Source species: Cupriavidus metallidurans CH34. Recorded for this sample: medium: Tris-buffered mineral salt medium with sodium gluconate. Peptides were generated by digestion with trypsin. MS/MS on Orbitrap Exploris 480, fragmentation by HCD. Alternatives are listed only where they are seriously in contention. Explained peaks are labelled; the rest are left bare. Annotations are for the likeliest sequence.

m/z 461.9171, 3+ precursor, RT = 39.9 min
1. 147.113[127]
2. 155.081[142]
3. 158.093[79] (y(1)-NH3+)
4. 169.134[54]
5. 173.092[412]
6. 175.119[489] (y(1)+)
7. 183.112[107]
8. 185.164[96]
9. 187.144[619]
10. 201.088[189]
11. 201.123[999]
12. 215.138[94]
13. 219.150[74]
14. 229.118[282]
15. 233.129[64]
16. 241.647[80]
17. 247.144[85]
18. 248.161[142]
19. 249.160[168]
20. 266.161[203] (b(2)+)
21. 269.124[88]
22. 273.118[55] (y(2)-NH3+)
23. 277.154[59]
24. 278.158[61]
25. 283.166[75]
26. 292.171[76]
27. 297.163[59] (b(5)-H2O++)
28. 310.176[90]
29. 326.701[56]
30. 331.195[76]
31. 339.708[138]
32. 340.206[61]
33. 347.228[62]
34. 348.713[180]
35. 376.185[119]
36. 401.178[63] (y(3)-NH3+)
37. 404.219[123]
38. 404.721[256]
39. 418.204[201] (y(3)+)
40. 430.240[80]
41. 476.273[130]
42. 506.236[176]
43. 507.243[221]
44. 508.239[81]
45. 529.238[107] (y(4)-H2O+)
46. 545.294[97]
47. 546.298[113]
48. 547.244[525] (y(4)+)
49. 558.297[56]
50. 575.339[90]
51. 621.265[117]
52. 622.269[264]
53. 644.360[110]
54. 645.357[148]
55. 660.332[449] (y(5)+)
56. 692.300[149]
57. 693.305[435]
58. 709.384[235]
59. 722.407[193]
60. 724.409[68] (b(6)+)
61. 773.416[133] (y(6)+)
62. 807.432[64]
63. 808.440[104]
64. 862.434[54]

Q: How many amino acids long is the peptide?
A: The peptide is 11 residues long.

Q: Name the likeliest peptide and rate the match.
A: HKPFTLIEQDR [very strong]

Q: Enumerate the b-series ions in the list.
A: b2 and b6.